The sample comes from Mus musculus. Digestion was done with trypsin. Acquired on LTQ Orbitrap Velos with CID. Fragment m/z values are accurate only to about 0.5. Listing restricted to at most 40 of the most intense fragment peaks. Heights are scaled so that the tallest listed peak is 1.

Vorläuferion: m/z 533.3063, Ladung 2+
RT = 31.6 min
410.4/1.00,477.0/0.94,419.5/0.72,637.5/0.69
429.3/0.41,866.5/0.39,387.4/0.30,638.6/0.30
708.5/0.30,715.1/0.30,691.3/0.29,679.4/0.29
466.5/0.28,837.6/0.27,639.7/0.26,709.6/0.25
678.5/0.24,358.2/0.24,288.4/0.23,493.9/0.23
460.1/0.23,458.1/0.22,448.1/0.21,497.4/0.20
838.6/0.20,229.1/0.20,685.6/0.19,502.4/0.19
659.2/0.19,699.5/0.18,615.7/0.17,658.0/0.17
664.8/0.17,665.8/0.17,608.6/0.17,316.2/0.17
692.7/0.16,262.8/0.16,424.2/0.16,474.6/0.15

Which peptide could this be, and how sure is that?
  LDEAIHVLR - 99%

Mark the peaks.
  229.1 b2
  262.8 y4++
  288.4 y2
  358.2 b3
  387.4 y3
  419.5 y7++
  429.3 b4
  477.0 y8++
  637.5 y5
  638.6 y5 iso1
  679.4 b6
  708.5 y6
  837.6 y7

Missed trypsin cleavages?
No missed sites.

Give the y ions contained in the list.
y2, y3, y4, y5, y6, y7 and y8.